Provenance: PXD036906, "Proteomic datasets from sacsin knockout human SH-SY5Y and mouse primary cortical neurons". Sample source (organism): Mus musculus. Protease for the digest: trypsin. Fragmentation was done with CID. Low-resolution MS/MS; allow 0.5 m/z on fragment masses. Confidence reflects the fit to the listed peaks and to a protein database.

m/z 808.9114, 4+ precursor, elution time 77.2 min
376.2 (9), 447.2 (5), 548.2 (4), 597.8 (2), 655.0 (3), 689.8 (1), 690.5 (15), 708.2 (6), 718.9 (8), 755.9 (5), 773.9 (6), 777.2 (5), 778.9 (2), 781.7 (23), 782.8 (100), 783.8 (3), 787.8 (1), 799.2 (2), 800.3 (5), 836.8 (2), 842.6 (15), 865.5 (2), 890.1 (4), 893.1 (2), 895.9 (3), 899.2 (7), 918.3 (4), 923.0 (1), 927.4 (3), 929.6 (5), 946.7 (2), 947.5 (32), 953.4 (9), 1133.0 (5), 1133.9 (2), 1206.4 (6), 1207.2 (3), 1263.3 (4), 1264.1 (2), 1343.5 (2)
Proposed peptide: (+229.16)-HTGPGILSMANAGPN(-17.03)TNGSQFFIC(+57.02)TAK(+229.16)
Reliability: very weak, 15%
Close rivals: (+229.16)-HTGPGILSMANAGPNTN(-17.03)GSQFFIC(+57.02)TAK(+229.16) (very weak, 15%); (+229.16)-HTGPGILSMANAGPNTNGSQ(-17.03)FFIC(+57.02)TAK(+229.16) (very weak, 5%)
Ions assigned under the best match:
376.2 9 y1
447.2 5 y2
548.2 4 y3
597.8 2 none
655.0 3 b11^2+
689.8 1 none
690.5 15 b12^2+
708.2 6 y4
718.9 8 b13^2+
755.9 5 none
773.9 6 none
777.2 5 none
778.9 2 none
781.7 23 none
782.8 100 none
783.8 3 none
787.8 1 none
799.2 2 none
800.3 5 none
836.8 2 none
842.6 15 none
865.5 2 none
890.1 4 none
893.1 2 none
895.9 3 none
899.2 7 y14^2+
918.3 4 none
923.0 1 none
927.4 3 y15^2+
929.6 5 none
946.7 2 none
947.5 32 none
953.4 9 none
1133.0 5 b21^2+
1133.9 2 none
1206.4 6 b22^2+
1207.2 3 none
1263.3 4 b23^2+
1264.1 2 none
1343.5 2 none